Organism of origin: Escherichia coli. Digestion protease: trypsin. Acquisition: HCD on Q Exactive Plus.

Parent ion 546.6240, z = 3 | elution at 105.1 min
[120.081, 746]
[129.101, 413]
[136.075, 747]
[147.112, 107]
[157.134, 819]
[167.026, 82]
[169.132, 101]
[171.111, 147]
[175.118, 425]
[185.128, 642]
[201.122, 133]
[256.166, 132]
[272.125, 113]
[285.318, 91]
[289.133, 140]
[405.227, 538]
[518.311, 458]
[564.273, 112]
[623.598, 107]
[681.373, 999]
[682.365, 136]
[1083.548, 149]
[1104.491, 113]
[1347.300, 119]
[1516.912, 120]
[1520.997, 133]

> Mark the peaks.
175.118 y(1); 405.227 y(3); 518.311 y(4); 681.373 y(5); 1083.548 y(9); 185.128 b(2); 256.166 b(3); 289.133 y(2)-NH3; 157.134 a(2); 201.122 internal SL; 272.125 internal AAE; 136.075 imm. Y

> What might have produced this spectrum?
ALAAEVSDSLYLVMR (99%)

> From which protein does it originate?
Phospho-2-dehydro-3-deoxyheptonate aldolase, Tyr-sensitive (aroF, P00888), residues 79 to 93.

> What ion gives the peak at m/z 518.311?
m/z 518.311 = y(4); the last 4 residues (LVMR), charge 1+.

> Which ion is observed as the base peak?
What appears at m/z 681.373 is y(5), namely the last 5 residues (YLVMR), charge 1+.